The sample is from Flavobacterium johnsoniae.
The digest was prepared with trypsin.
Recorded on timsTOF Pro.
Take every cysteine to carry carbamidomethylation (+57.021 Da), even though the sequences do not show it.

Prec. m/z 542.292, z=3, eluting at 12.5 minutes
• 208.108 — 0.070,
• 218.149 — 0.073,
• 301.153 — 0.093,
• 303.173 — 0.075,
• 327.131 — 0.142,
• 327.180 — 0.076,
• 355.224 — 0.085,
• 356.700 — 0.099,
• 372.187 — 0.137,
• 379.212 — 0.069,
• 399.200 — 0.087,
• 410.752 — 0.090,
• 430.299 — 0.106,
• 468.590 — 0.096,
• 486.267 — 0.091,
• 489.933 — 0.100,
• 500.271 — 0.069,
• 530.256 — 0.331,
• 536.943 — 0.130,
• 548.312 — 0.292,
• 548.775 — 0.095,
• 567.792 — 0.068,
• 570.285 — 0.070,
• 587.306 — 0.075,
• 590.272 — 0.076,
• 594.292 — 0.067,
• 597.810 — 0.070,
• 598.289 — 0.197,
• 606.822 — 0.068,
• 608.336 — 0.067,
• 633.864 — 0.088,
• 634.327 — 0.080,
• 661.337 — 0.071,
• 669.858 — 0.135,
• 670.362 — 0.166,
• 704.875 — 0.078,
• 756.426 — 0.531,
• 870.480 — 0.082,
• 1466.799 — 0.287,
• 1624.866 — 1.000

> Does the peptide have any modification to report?
The answer is no.

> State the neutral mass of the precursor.
Neutral mass = 3 × (m/z − 1.00728) = 1623.854 Da.

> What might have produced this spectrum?
GTKENPKNPNDVLAK (secure, 99%)

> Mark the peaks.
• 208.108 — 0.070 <?>,
• 218.149 — 0.073 <y2>,
• 301.153 — 0.093 <?>,
• 303.173 — 0.075 <?>,
• 327.131 — 0.142 <internal-PND>,
• 327.180 — 0.076 <?>,
• 355.224 — 0.085 <?>,
• 356.700 — 0.099 <?>,
• 372.187 — 0.137 <internal-KEN>,
• 379.212 — 0.069 <?>,
• 399.200 — 0.087 <?>,
• 410.752 — 0.090 <?>,
• 430.299 — 0.106 <y4>,
• 468.590 — 0.096 <?>,
• 486.267 — 0.091 <?>,
• 489.933 — 0.100 <?>,
• 500.271 — 0.069 <?>,
• 530.256 — 0.331 <b5>,
• 536.943 — 0.130 <?>,
• 548.312 — 0.292 <y10(2+)>,
• 548.775 — 0.095 <?>,
• 567.792 — 0.068 <?>,
• 570.285 — 0.070 <?>,
• 587.306 — 0.075 <?>,
• 590.272 — 0.076 <?>,
• 594.292 — 0.067 <?>,
• 597.810 — 0.070 <?>,
• 598.289 — 0.197 <b11(2+)>,
• 606.822 — 0.068 <?>,
• 608.336 — 0.067 <?>,
• 633.864 — 0.088 <?>,
• 634.327 — 0.080 <?>,
• 661.337 — 0.071 <y12-NH3(2+)>,
• 669.858 — 0.135 <y12(2+)>,
• 670.362 — 0.166 <y12(2+)+i>,
• 704.875 — 0.078 <?>,
• 756.426 — 0.531 <y7>,
• 870.480 — 0.082 <y8>,
• 1466.799 — 0.287 <y13>,
• 1624.866 — 1.000 <prec>

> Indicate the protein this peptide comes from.
Uncharacterized protein (SAMN05444388_10695, A0A1M5PWX6), residues 56 to 70.